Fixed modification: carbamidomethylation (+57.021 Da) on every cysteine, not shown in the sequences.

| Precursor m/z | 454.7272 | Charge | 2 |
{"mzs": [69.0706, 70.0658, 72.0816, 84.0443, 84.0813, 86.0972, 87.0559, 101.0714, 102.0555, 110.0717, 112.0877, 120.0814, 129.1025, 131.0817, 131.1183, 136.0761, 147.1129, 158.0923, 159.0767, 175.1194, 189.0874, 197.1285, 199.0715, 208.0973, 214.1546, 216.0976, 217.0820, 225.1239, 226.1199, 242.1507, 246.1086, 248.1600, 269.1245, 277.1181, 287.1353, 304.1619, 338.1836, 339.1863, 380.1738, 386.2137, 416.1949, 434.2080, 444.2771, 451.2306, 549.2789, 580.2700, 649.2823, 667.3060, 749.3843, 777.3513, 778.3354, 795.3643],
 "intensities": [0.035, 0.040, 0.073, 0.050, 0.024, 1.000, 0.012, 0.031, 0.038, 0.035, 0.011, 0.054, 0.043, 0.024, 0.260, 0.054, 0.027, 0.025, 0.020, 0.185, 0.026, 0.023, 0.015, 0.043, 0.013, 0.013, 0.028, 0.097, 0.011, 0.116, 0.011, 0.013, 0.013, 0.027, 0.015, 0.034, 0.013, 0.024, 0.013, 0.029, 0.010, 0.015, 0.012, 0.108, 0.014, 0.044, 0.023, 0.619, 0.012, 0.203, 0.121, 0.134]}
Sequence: IQSEFER (confidence 99%)
Modifications: none
Calculated monoisotopic mass: 907.4399 Da
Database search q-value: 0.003
From protein: BCAS2 protein (SMACR_03234, A0A8S8ZWN6)
Protein's organism: Sordaria macrospora
Precursor neutral mass: 907.440 Da
Termini: one end was not made by the enzyme
Peak identities: 84.0443 imm E-H2O, 86.0972 imm L/I, 101.0714 imm Q, 102.0555 imm E, 112.0877 imm R-NH3, 120.0814 imm F, 158.0923 y1-NH3, 175.1194 y1, 189.0874 internal-SE-CO, 199.0715 internal-SE-H2O, 214.1546 a2, 216.0976 internal-QS, 217.0820 internal-SE, 225.1239 b2-NH3, 242.1507 b2, 277.1181 internal-EF, 287.1353 y2-NH3, 304.1619 y2, 434.2080 y3-NH3, 451.2306 y3, 580.2700 y4, 667.3060 y5, 777.3513 y6-H2O, 778.3354 y6-NH3, 795.3643 y6

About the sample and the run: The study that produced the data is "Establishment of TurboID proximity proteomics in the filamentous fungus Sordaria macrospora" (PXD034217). Origin (species): Sordaria macrospora. Sample details: material: mycelium; medium: Sordaria Westergaard's medium with 50 nM biotin and 40 mg/L arginine; time: 4 days growth; treatment: biotin boost 10 µM, 30 min; extract: biotin affinity purification (Strep-Tactin). The proteins were cleaved with trypsin. Spectra from Q Exactive HF. These are deconvoluted peaks, so an ion of higher charge, the precursor included, can appear at its 1+ m/z.